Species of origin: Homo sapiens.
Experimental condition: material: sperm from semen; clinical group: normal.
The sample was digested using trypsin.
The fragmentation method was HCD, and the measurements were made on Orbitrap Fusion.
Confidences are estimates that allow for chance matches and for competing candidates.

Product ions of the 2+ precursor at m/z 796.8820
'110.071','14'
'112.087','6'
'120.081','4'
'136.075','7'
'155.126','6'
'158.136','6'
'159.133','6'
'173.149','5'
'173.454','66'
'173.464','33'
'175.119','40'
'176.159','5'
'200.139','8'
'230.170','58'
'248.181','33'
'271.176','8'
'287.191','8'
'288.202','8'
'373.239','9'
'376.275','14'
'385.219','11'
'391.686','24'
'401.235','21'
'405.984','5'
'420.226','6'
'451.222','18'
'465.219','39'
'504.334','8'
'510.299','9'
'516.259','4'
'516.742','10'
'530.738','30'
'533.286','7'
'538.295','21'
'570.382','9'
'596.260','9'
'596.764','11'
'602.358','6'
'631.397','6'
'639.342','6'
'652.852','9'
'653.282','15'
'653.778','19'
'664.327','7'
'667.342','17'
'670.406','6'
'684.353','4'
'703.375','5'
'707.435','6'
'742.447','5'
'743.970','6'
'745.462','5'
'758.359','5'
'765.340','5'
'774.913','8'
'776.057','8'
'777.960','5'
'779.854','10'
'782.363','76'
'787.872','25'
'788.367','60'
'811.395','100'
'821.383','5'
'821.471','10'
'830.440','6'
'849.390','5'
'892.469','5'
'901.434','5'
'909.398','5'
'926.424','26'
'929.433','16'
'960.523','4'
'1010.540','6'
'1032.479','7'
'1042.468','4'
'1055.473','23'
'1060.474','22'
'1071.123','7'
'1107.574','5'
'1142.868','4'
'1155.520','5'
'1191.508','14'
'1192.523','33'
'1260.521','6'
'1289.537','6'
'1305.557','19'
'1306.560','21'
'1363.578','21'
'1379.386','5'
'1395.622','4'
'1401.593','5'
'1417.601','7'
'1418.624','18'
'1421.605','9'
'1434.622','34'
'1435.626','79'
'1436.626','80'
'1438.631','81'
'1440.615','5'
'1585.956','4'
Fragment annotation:
  175.119 y1 +R
  288.202 y2 +L
  533.286 y4 +MN
  664.327 y5 +M
  811.395 y6 +F
  926.424 y7 +D
  1055.473 y8 +E
  1192.523 y9 +H
  596.764 y9++
  1306.560 y10 +N
  653.778 y10++
  287.191 b1 +(tmt)-G
  401.235 b2 +N
  538.295 b3 +H
  667.342 b4 +E
  782.363 b5 +D
  391.686 b5++
  929.433 b6 +F
  465.219 b6++
  1060.474 b7 +M
  530.738 b7++
  1191.508 b8 +M
  596.260 b8++
  1305.557 b9 +N
  653.282 b9++
  1418.624 b10 +L
  271.176 y2-NH3
  385.219 y3-NH3
  516.259 y4-NH3
  909.398 y7-NH3
  1289.537 y10-NH3
  765.340 b5-NH3
  1042.468 b7-H2O
  373.239 a2
  510.299 a3
  639.342 a4
  901.434 a6
  1032.479 a7
  787.872 prec-H2O++
  788.367 prec-NH3++
  110.071 imm H
  112.087 imm R-NH3
  120.081 imm F
  230.170 intact tag
Match: (tmt)-GNHEDFMMNLR (prob. 0.99)
Theoretical neutral mass: 1591.7438 Da | Precursor error: +3.5 ppm | Explained intensity: 55% | Bond coverage: 10 of 10 | Protein: Serine/threonine-protein phosphatase with EF-hands 1 (PPEF1, O14829) | Protein's organism: Homo sapiens | Observed mass: 1591.749 Da | Residues whose order the peaks leave open: none